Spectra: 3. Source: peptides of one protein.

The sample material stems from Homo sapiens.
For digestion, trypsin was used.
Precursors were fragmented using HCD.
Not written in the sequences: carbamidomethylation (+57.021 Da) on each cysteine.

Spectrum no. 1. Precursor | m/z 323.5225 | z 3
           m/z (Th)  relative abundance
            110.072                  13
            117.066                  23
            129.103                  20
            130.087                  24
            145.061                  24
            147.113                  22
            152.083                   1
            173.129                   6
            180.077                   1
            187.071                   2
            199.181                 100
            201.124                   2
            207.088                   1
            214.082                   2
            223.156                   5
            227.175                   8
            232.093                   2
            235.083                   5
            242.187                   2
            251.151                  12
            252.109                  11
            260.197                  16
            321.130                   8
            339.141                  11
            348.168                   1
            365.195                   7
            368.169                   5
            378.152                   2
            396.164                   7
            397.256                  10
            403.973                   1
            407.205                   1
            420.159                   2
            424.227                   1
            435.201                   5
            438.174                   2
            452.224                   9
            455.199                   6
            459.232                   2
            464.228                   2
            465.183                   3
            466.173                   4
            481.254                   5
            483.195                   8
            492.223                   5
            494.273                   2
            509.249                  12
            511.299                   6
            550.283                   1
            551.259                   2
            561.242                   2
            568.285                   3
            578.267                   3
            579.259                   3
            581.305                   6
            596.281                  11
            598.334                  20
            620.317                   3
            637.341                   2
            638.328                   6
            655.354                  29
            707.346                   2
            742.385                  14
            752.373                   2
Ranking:
1. LISGSNHLK: confident
Annotated peaks: 199.181 (a2), 655.354 (y6), 130.087 (y1-NH3), 145.061 (internal SG), 117.066 (internal SG-CO), 147.113 (y1), 598.334 (y5), 129.103 (y1-H2O), 260.197 (y2), 742.385 (y7), 110.072 (H immonium), 251.151 (internal HL), 252.109 (internal NH), 339.141 (internal SNH), 397.256 (y3), 452.224 (internal SNHL), 227.175 (b2), 321.130 (internal SNH-H2O), 396.164 (internal GSNH), 365.195 (internal NHL), 173.129 (internal IS-CO), 511.299 (y4), 638.328 (y6-NH3), 581.305 (y5-NH3), 223.156 (internal HL-CO), 637.341 (y6-H2O), 214.082 (internal SGS-H2O), 494.273 (y4-NH3), 242.187 (y2-H2O), 201.124 (internal IS), 232.093 (internal SGS)

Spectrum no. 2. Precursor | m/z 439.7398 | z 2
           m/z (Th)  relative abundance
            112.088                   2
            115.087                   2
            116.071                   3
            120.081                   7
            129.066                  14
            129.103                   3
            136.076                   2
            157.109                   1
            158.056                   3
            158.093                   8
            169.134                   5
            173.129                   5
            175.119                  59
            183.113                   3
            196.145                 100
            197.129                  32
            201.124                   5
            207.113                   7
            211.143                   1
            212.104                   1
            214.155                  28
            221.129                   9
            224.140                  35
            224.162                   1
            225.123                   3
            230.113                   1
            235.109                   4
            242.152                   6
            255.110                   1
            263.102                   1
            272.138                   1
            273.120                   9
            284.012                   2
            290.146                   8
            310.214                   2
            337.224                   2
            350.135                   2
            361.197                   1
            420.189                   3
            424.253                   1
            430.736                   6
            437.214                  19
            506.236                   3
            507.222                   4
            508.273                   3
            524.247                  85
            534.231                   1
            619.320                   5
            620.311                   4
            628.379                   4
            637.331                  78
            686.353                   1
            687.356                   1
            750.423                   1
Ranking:
1. QIISFDR: confident
Annotated peaks: 524.247 (y4), 637.331 (y5), 175.119 (y1), 224.140 (b2-H2O), 214.155 (a2), 437.214 (y3), 273.120 (y2-NH3), 158.093 (y1-NH3), 290.146 (y2), 120.081 (F immonium), 207.113 (internal SF-CO), 242.152 (b2), 430.736 (prec-H2O++), 173.129 (internal IS-CO), 201.124 (internal IS), 619.320 (y5-H2O), 507.222 (y4-NH3), 620.311 (y5-NH3), 235.109 (internal SF), 225.123 (b2-NH3), 420.189 (y3-NH3), 183.113 (internal IS-H2O), 506.236 (y4-H2O), 337.224 (b3-H2O), 350.135 (internal SFD), 112.088 (R-NH3 immonium), 272.138 (y2-H2O), 157.109 (y1-H2O), 424.253 (b4-H2O), 750.423 (y6), 686.353 (b6-H2O), 263.102 (internal FD)

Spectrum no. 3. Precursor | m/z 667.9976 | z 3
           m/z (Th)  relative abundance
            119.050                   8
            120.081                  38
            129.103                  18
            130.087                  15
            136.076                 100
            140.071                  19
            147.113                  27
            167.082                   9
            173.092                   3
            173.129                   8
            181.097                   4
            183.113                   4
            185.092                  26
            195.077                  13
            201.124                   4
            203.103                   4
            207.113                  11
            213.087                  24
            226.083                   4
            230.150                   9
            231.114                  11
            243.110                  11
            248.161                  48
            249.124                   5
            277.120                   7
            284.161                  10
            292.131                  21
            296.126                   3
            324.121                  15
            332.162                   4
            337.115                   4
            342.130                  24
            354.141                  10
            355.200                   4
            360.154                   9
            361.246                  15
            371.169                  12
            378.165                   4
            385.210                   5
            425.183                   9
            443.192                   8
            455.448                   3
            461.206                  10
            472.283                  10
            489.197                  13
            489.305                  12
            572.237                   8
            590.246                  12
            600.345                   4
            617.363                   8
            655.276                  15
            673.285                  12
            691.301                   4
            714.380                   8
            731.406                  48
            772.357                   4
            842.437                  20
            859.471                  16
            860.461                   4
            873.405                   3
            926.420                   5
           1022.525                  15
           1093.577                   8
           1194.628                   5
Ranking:
1. ETEFTTVTAYQNQQITK: confident
Annotated peaks: 136.076 (Y immonium), 248.161 (y2), 731.406 (y6), 120.081 (F immonium), 147.113 (y1), 213.087 (b2-H2O), 342.130 (b3-H2O), 292.131 (internal YQ), 842.437 (y7-NH3), 129.103 (y1-H2O), 859.471 (y7), 361.246 (y3), 1022.525 (y8), 130.087 (y1-NH3), 489.197 (b4-H2O), 371.169 (internal QNQ), 590.246 (b5-H2O), 489.305 (y4), 231.114 (internal FT-H2O), 243.110 (internal QN), 472.283 (y4-NH3), 230.150 (y2-H2O), 360.154 (internal TEF-H2O), 714.380 (y6-NH3), 173.129 (internal TV-CO), 1093.577 (y9), 617.363 (y5), 277.120 (internal EF), 249.124 (internal FT), 203.103 (a2), 183.113 (internal TV-H2O), 378.165 (internal TEF), 691.301 (b6-H2O), 201.124 (internal TV), 173.092 (internal TA)

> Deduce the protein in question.
T-box transcription factor TBX22 (TBX22, Q9Y458).

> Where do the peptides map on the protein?
QIISFDR (192-198), ETEFTTVTAYQNQQITK (253-269), LISGSNHLK (485-493).

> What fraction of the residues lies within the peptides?
6% coverage, from 33 of 520 residues.